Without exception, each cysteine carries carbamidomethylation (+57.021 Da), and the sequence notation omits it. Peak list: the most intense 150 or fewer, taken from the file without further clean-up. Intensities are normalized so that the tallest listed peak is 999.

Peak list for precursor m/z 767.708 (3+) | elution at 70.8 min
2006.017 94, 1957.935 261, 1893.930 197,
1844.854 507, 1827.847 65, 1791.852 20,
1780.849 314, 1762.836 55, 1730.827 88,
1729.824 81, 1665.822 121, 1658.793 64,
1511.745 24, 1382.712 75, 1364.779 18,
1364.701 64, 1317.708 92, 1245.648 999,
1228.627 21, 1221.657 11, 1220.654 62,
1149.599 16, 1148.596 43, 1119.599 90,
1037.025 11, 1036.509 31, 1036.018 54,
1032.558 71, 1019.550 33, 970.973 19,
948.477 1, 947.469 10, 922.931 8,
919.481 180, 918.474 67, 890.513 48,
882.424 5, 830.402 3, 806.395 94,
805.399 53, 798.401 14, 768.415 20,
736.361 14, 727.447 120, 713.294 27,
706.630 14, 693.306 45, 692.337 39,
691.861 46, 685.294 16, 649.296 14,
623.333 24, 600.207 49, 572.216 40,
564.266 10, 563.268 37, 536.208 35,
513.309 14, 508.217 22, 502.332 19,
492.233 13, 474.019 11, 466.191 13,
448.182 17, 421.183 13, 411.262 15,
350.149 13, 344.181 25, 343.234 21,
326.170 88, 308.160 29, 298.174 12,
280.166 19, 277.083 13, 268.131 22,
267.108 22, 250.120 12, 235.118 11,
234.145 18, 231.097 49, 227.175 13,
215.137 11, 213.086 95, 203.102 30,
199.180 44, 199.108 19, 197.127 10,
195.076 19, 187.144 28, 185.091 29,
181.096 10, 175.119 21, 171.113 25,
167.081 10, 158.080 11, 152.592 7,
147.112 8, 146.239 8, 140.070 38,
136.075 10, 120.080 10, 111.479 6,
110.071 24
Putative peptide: ETLIDAM(+15.99)EHPEEYPQLTIR
Probability correct: 0.99
Explained intensity: 67% | Bonds covered: 14 of 18 | Source protein: Formate acetyltransferase (pflB, Q99WZ7) | Position in protein: 703-721 | Observed mass: 2300.102 Da | Residues whose order the peaks leave open: E1-T2, P14-Q15, L16-I18
Annotation:
imm(H)	110.071
imm(Y)	136.075
y1	175.119
int(LI-CO)	199.180
a2	203.102
b2-H2O	213.086
int(LI)	227.175
b2	231.097
int(HP)	235.118
int(EH)	267.108
int(M(+15.99)E)	277.083
b3-H2O	326.170
b3	344.181
y4	502.332
y10^2	623.333
y11^2	691.861
y6	727.447
y7	890.513
y15^2	922.931
y16-NH3^2	970.973
y8	1019.550
y17^2	1036.018
y9	1148.596
y9 M+1	1149.599
y10-NH3	1228.627
y10	1245.648
y11-H2O	1364.701
y11	1382.712
y12	1511.745
y13	1658.793
y14-CH4SO	1665.822
y14	1729.824
y14 M+1	1730.827
y15-CH4SO	1780.849
y15-NH3	1827.847
y15	1844.854
y16-CH4SO	1893.930
y16	1957.935
Probable second peptide in the scan: ESPTSILIEAEESK, 2+, precursor 766.89. Ions: y1 147.112, y2 234.145, y4 492.233, y5 563.268, y7 805.399, y8 918.474

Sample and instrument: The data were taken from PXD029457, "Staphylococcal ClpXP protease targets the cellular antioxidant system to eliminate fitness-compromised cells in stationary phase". The sample under study is from Staphylococcus aureus. The protease here was trypsin. Instrument | Orbitrap Fusion Lumos.